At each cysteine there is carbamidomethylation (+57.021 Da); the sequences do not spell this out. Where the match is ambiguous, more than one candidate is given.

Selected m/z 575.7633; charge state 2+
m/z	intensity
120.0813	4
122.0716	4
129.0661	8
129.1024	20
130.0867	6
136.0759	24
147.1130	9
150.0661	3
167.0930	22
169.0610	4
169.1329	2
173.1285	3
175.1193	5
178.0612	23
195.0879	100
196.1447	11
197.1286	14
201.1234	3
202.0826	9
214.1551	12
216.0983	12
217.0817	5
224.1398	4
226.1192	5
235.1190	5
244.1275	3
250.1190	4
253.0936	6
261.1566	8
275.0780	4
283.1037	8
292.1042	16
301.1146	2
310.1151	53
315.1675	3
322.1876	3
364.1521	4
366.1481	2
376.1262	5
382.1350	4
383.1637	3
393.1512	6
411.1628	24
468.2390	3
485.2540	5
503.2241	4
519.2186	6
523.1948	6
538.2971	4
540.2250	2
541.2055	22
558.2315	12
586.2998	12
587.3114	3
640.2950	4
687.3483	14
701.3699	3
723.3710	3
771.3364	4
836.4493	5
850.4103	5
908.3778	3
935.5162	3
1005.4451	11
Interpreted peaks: 120.0813 (immonium F); 136.0759 (immonium Y); 169.0610 (b2-H2O); 175.1193 (y1); 283.1037 (b3-H2O); 301.1146 (b3); 322.1876 (y2); 485.2540 (y3); 586.2998 (y4); 687.3483 (y5); 850.4103 (y6)
Candidate sequences:
  EGNYTTYFR [probable]
PTMs: none | Chemical formula: C52H71N13O17 | Theoretical neutral mass: 1149.5091 Da | Error: +2.6 ppm | Matched intensity: 14% | Cleavages seen: 6 of 8 | Residues whose order the peaks leave open: E1-N3
Another precursor seems to contribute: TNVLNAEVYK (2+), giving 147.1130 (y1); 216.0983 (b2); 315.1675 (b3); 723.3710 (y6); 836.4493 (y7); 935.5162 (y8)

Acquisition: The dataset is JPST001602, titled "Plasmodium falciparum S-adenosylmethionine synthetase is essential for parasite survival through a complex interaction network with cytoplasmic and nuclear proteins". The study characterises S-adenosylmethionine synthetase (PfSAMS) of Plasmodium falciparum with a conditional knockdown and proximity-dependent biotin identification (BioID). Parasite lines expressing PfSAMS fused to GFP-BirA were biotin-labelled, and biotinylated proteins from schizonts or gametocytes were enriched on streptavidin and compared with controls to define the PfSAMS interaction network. The sample: organism: Plasmodium falciparum; strain: NF54; extract: streptavidin pull-down of biotinylated proteins; method: nanoLC-MS/MS Orbitrap Exploris 480 DDA positive mode. Protease used: trypsin. Acquired with HCD fragmentation.